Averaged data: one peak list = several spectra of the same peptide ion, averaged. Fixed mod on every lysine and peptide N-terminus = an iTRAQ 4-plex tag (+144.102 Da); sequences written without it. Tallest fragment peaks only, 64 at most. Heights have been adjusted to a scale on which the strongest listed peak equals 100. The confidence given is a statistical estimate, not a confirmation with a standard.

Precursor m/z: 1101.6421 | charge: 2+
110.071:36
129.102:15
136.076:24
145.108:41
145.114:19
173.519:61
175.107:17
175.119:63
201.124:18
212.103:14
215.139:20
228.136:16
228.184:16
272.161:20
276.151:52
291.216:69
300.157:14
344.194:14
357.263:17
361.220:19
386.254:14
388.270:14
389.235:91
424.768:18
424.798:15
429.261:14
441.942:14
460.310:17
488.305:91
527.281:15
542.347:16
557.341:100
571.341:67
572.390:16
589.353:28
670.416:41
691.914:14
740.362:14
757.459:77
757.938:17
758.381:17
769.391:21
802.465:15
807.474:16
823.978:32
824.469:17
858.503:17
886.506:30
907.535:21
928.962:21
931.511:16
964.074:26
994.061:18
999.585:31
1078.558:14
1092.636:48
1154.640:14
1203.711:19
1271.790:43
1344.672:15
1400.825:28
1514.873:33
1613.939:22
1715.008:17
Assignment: MLVTVNEKLESLPVSVR (0.99)
Modifications: only the fixed ones
Chemical formula: C92[13C]6H172N24[15N]2O28S
Calculated monoisotopic mass: 2201.2697 Da
Explained intensity: 59%
Bonds covered: 13 of 16
Order taken from the database: S11-L12, P13-V14, S15-V16
Annotation: intact tag at 145.108, y1 at 175.119, internal VT at 201.124, b1 at 276.151, y3-NH3 at 344.194, y3 at 361.220, b2 at 389.235, a3 at 460.310, b3 at 488.305, y5 at 557.341, b4-H2O at 571.341, b4 at 589.353, y11-H2O++ at 691.914, y7 at 757.459, y12++ at 757.938, b6 at 802.465, y13++ at 807.474, y8 at 886.506, y15++ at 907.535, b7 at 931.511, y16++ at 964.074, y9 at 999.585, parent-H2O++ at 1092.636, b8 at 1203.711, y10 at 1271.790, y11 at 1400.825, y12 at 1514.873, y13 at 1613.939, y14 at 1715.008

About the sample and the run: The sample derives from Plasmodium falciparum. Fragmentation = HCD.